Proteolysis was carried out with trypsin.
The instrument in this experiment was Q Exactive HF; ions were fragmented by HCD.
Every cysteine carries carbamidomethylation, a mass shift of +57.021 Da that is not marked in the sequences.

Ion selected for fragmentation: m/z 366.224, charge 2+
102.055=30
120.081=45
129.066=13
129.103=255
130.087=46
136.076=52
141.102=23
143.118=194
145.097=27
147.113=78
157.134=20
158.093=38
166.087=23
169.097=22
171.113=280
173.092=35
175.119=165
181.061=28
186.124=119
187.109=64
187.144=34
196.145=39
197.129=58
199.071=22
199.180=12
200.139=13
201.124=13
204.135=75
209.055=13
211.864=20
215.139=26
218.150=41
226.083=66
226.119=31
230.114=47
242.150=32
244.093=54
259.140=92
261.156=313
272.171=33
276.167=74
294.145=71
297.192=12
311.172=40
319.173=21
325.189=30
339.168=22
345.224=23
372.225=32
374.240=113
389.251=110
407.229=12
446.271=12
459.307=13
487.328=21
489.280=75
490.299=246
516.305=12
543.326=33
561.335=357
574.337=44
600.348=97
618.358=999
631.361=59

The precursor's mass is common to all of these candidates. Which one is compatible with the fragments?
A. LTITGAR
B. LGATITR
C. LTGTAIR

Result: B, LGATITR. Matched ions (b and y): 3 for A, 8 for B and 3 for C.

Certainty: 0.99
Fragment ions:
m/z 175.119: y1
m/z 276.167: y2
m/z 389.251: y3
m/z 490.299: y4
m/z 561.335: y5
m/z 618.358: y6
m/z 171.113: b2
m/z 242.150: b3
m/z 158.093: y1-NH3
m/z 259.140: y2-NH3
m/z 372.225: y3-NH3
m/z 543.326: y5-H2O
m/z 600.348: y6-H2O
m/z 325.189: b4-H2O
m/z 143.118: a2
m/z 129.066: internal-GA
m/z 145.097: internal-AT-CO
m/z 173.092: internal-AT
m/z 187.144: internal-TI-CO
m/z 197.129: internal-TI-H2O
m/z 215.139: internal-TI
m/z 230.114: internal-GAT